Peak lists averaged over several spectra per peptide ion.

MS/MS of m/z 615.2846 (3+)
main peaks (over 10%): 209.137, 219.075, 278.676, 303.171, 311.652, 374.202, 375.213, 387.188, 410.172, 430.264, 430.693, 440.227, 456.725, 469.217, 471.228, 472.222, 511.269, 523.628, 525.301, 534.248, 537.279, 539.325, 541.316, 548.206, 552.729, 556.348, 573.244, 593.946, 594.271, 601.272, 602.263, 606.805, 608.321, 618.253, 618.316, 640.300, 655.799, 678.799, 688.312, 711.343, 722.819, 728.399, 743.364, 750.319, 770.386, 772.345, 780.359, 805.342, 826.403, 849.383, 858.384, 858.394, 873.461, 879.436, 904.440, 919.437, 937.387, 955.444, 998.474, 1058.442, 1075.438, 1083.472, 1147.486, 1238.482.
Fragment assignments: 711.343 is y6, 858.384 is y7, 593.946 is precursor-CH4SO(3+), 573.244 is y10(2+), 511.269 is y4, 594.271 is precursor-CH4SO(3+) isotope, 770.386 is b7, 303.171 is y2, 209.137 is a2, 387.188 is internal VEAS, 722.819 is y13(2+), 311.652 is y5-H2O(2+), 640.300 is y5, 471.228 is b4, 374.202 is y3, 678.799 is y12-NH3(2+)
Candidate: HVYAVEASEM(ox)AEHAQR [high, 99%]
Modified residues: oxidation on M10
Formula: C77H118N24O27S
Bond coverage: 10 of 15

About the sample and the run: Sampled organism(s): Zea mays. Fragmentation mode: CID.